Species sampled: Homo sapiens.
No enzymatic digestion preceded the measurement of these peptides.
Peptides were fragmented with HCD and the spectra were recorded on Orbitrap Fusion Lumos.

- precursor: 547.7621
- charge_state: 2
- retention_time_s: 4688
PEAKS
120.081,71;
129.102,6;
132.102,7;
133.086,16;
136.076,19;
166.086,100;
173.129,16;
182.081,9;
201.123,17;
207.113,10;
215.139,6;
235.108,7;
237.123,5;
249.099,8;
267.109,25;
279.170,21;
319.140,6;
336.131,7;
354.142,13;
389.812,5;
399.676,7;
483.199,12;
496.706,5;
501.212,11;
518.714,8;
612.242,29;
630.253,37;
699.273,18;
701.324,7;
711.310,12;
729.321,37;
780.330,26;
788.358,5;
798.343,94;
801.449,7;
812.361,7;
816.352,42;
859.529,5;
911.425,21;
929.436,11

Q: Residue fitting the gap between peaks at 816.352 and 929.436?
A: They sit 113.084 apart, and that matches leucine or isoleucine (L/I) (residue mass 113.084).

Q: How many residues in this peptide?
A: The peptide is 9 residues long.

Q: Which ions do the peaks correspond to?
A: y1 +F = 166.086, y2 +L = 279.170, b2 +EH = 267.109, b3 +S = 354.142, b4 +F = 501.212, b5 +E = 630.253, b6 +V = 729.321, b7 +S = 816.352, b8 +L = 929.436, b2-18 = 249.099, b3-18 = 336.131, b4-18 = 483.199, b5-18 = 612.242, b6-18 = 711.310, b7-18 = 798.343, b7-18^2 = 399.676, b8-18 = 911.425, a6 = 701.324, a7 = 788.358, int(SL-28) = 173.129, int(SL) = 201.123, int(SF-28) = 207.113, int(SF) = 235.108, immonium F = 120.081

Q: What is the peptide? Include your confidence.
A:
* EHSFEVSLF 99%